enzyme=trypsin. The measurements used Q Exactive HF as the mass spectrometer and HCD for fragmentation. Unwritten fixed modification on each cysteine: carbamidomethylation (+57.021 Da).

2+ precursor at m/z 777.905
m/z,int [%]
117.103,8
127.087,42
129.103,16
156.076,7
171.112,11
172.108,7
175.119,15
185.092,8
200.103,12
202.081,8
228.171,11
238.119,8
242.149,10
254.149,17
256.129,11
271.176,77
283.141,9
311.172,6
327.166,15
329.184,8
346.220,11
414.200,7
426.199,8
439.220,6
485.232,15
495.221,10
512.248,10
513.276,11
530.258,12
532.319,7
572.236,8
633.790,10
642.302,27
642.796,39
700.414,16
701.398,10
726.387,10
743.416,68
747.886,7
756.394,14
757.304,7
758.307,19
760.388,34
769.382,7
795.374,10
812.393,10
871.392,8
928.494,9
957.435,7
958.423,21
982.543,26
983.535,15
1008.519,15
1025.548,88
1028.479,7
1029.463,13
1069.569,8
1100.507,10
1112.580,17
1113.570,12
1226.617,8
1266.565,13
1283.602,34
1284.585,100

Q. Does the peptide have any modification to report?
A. Modified: yes (carbamylation on K14).

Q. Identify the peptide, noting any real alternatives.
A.
1) LGASNSPGQPNSVK[Carbamyl]R (fairly high, 90%)

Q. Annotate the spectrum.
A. b2 (171.112); y1 (175.119); b3 (242.149); int. PGQ (283.141); b4-H2O (311.172); b4 (329.184); y2 (346.220); b5-NH3 (426.199); b6-H2O (512.248); y9++ (513.276); b6 (530.258); y4 (532.319); y6-NH3 (726.387); y6 (743.416); precursor-NH3++ (769.382); b9 (812.393); y8 (928.494); y9-NH3 (1008.519); y9 (1025.548); y10 (1112.580); y11 (1226.617)

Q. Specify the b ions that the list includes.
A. b2, b3, b4, b6 and b9.

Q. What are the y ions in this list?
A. y1, y2, y4, y6, y8, y9, y10 and y11.

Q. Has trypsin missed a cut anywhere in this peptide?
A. There are none.